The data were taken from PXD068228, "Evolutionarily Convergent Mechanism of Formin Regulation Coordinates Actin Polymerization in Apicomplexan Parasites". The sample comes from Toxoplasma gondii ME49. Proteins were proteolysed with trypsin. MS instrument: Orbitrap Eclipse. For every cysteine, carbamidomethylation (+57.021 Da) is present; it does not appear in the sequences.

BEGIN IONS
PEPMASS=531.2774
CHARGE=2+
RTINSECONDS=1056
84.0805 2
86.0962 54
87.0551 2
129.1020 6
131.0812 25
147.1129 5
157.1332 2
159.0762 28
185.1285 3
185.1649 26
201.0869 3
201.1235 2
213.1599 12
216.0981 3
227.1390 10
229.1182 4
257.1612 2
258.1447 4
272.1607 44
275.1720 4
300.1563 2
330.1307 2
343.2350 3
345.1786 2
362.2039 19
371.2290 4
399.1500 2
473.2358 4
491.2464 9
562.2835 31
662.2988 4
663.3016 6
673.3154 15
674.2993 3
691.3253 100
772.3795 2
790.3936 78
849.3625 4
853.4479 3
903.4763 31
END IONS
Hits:
1. SALVEAESQK (secure)
Elemental formula: C44H76N12O18; Calculated monoisotopic mass: 1060.5401 Da; Share of listed intensity explained: 95%; Protein's organism: Toxoplasma gondii; Precursor neutral mass: 1060.540 Da; Order taken from the database: S1-A2
Annotation: imm(K-NH3) (84.0805); imm(L/I) (86.0962); y1-H2O+ (129.1020); a2+ (131.0812); y1+ (147.1129); int(AL-CO) (157.1332); b2+ (159.0762); int(AL) (185.1285); int(LV-CO) (185.1649); int(EA) (201.0869); int(VE-CO) (201.1235); int(LV) (213.1599); int(SQ) (216.0981); int(VE) (229.1182); y2-H2O+ (257.1612); y2-NH3+ (258.1447); b3+ (272.1607); y2+ (275.1720); int(VEA) (300.1563); int(EAE) (330.1307); a4+ (343.2350); y3-NH3+ (345.1786); y3+ (362.2039); b4+ (371.2290); y4-H2O+ (473.2358); y4+ (491.2464); y5+ (562.2835); y6-H2O+ (673.3154); y6-NH3+ (674.2993); y6+ (691.3253); y7-H2O+ (772.3795); y7+ (790.3936); y8+ (903.4763)